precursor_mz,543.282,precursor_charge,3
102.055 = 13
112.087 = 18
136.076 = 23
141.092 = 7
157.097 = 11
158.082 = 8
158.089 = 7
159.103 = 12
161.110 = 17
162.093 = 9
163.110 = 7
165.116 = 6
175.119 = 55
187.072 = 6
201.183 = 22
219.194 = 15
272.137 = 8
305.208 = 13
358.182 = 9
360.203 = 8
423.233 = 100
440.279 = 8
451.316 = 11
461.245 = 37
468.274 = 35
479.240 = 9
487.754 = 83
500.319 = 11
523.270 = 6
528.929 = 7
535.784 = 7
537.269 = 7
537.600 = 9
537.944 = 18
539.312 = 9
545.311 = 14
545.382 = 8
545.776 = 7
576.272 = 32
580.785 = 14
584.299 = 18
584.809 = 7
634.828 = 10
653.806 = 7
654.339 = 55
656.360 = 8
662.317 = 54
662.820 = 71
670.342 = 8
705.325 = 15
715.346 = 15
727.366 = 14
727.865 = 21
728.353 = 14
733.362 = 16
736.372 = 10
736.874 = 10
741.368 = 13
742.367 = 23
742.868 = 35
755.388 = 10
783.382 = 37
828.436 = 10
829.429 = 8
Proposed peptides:
1. [iTRAQ8plex]-YADELRDTANR [99%]
Mods: an iTRAQ 8-plex tag on the N-terminus; Molecular formula: C61[13C]7H110N21[15N]O24; Calculated mass: 1626.8269 Da; Backbone bonds with an ion: 9 of 10; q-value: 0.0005; Precursor neutral mass: 1626.824 Da; Residues whose order the peaks leave open: L5-R6
Identified fragments: 423.233 y(7)^2; 487.754 y(8)^2; 654.339 b(3); 175.119 y(1); 783.382 b(4); 461.245 y(4); 468.274 b(1); 576.272 y(5); 136.076 imm(Y); 727.865 b(10)^2+i; 584.299 b(7)^2; 112.087 imm(R-NH3); 715.346 y(6)-NH3; 580.785 y(10)^2; 727.366 b(10)^2; 102.055 imm(E); 828.436 y(7)-NH3; 755.388 a(4); 634.828 b(8)^2; 539.312 b(2); 479.240 y(8)-NH3^2; 360.203 y(3); 670.342 b(9)^2; 272.137 y(2)-NH3; 440.279 a(1); 187.072 internal-AD

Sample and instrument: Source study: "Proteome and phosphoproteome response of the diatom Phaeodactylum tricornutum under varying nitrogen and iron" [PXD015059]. Biological source: Phaeodactylum tricornutum. Sample details: material: cells. Enzyme used for proteolysis: trypsin. Instrument | LTQ Orbitrap Velos.